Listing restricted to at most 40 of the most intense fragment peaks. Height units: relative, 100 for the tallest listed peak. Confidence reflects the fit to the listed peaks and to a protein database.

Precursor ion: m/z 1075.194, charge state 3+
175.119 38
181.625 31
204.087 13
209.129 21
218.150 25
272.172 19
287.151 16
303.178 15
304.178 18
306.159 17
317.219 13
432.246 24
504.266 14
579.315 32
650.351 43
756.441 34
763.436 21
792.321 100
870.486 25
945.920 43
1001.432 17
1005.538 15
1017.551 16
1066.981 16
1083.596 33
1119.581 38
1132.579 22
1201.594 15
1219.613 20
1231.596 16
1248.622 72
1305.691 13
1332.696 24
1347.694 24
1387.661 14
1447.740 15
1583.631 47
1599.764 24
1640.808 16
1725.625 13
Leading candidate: FRPELINFDSLNEDDAVENNQLAFDVAK (high, 99%)
Formula: C142H215N37O49 | Cleavages seen: 17 of 27 | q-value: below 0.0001
Marked peaks:
  218.150 y2
  287.151 b2-NH3
  304.178 b2
  317.219 y3
  432.246 y4
  579.315 y5
  650.351 y6
  756.441 b6
  763.436 y7
  870.486 b7
  1005.538 y9
  1017.551 b8
  1119.581 y10
  1132.579 b9
  1201.594 b10-H2O
  1219.613 b10
  1231.596 y11-NH3
  1248.622 y11
  1332.696 b11
  1347.694 y12
  1387.661 b24-H2O^2

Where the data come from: Material from Cricetulus griseus was analysed. The digestion used trypsin. Fragment spectra were generated by HCD and measured on Orbitrap Eclipse.